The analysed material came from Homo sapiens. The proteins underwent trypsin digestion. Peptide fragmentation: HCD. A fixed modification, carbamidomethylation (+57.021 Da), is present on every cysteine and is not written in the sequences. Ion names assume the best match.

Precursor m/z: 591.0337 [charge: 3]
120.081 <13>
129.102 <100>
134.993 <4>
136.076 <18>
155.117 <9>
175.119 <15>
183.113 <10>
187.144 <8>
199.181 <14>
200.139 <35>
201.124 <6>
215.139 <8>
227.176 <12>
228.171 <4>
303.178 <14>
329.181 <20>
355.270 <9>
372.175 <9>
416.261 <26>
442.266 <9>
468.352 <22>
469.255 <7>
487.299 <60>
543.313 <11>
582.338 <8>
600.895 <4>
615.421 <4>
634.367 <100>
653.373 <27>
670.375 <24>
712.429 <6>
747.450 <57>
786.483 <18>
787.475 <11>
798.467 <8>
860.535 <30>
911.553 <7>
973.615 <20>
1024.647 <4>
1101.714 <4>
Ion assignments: 175.119 -> y1, 303.178 -> y2, 416.261 -> y3, 487.299 -> y4, 634.367 -> y5, 747.450 -> y6, 860.535 -> y7, 973.615 -> y8, 1101.714 -> y9, 600.895 -> y10^2+, 786.483 -> y13^2+, 200.139 -> b2, 329.181 -> b3, 442.266 -> b4, 670.375 -> b6, 798.467 -> b7, 911.553 -> b8, 1024.647 -> b9, 183.113 -> b2-17, 199.181 -> int. LL-28, 227.176 -> int. LL, 228.171 -> int. VK, 355.270 -> int. KLL, 372.175 -> int. EIE, 468.352 -> int. KLLL, 120.081 -> F immonium
Peptide call: AKEIEVKLLLFAIQR [confident]
PTMs: none
Elemental formula: C83H143N21O21
Taxon: Homo sapiens
Observed mass: 1770.079 Da